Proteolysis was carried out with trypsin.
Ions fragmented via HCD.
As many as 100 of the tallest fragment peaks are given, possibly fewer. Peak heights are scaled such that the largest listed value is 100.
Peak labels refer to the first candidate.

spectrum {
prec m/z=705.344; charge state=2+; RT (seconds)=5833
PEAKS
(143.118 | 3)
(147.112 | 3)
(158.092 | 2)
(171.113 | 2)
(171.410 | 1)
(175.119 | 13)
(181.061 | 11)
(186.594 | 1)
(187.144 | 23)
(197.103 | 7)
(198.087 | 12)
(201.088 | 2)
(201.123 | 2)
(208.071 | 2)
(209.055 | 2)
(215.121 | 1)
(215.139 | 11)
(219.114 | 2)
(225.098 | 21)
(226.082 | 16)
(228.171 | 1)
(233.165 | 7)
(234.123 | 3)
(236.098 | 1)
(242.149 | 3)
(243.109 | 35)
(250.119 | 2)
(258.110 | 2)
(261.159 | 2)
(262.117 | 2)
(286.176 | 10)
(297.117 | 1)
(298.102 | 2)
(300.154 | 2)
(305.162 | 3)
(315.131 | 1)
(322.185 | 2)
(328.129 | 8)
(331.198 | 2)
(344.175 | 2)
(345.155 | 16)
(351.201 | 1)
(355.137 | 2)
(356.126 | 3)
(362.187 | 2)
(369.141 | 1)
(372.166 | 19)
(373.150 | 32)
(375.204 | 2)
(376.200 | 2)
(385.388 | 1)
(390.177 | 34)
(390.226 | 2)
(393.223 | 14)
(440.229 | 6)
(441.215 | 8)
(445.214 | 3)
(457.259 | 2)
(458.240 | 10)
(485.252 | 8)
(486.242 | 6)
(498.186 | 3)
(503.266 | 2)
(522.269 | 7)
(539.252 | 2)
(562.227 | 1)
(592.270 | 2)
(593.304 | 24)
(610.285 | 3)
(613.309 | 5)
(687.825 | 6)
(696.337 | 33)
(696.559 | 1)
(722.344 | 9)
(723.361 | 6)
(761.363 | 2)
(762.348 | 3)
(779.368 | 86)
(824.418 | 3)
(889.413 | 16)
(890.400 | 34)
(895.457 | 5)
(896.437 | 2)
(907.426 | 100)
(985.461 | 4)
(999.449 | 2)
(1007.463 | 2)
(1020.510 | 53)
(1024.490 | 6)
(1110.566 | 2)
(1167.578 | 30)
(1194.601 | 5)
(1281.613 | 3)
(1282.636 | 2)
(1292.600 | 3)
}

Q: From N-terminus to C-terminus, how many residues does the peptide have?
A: It contains 12 residues.

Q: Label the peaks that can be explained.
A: 175.119 [y1 +R]; 322.185 [y2 +F]; 393.223 [y3 +A]; 522.269 [y4 +E]; 593.304 [y5 +A]; 722.344 [y6 +E]; 779.368 [y7 +G]; 907.426 [y8 +Q]; 1020.510 [y9 +I]; 1167.578 [y10 +F]; 1281.613 [y11 +N]; 243.109 [b2 +QN]; 390.177 [b3 +F]; 503.266 [b4 +I]; 158.092 [y1-NH3]; 305.162 [y2-NH3]; 376.200 [y3-NH3]; 761.363 [y7-H2O]; 762.348 [y7-NH3]; 889.413 [y8-H2O]; 890.400 [y8-NH3]; 445.214 [y8-H2O++]; 225.098 [b2-H2O]; 226.082 [b2-NH3]; 372.166 [b3-H2O]; 373.150 [b3-NH3]; 485.252 [b4-H2O]; 613.309 [b5-H2O]; 999.449 [b9-H2O]; 696.337 [precursor-H2O++]; 201.088 [internal-EA]; 219.114 [internal-AF]; 233.165 [internal-FI-CO]; 234.123 [internal-NF-CO]; 242.149 [internal-IQ]; 258.110 [internal-GEA]; 261.159 [internal-FI]; 262.117 [internal-NF]; 297.117 [internal-QGE-H2O]; 315.131 [internal-QGE]; 375.204 [internal-NFI]

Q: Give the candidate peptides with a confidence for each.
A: QNFIQGEAEAFR (prob. 99%)
Another precursor seems to contribute: TIAVEATLADYNK [z=2] - 147.112 [y1]; 215.139 [b2]; 286.176 [b3]; 610.285 [y5]; 824.418 [y7]; 895.457 [y8]; 1024.490 [y9]; 1194.601 [y11]